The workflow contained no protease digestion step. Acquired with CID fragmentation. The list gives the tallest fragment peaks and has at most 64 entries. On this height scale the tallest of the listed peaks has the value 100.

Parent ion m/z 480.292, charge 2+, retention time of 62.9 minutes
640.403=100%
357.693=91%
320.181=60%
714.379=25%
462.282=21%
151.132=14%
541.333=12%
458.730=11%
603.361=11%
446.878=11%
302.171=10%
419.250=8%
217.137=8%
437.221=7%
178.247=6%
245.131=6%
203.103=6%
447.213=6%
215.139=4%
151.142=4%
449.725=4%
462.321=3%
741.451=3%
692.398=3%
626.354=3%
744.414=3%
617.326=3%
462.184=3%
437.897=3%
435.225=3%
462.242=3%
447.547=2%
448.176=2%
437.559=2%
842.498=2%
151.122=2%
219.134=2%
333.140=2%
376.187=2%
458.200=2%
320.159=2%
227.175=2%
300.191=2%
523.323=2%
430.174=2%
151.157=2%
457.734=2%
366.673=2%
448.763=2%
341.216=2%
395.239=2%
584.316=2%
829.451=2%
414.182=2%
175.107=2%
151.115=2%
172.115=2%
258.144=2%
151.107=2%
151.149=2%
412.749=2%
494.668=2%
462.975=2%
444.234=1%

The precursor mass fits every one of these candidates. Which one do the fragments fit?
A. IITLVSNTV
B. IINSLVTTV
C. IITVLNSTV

Chosen: B (IINSLVTTV). Number of matched b and y ions: 4 for A, 9 for B and 4 for C.

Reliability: strong, 95%
Interpreted peaks:
y2: 219.134
b2: 227.175
internal-SLV: 300.191
y3-H2O: 302.171
y3: 320.181
b3: 341.216
y4: 419.250
b5-H2O: 523.323
b5: 541.333
b6: 640.403
b7: 741.451
b8: 842.498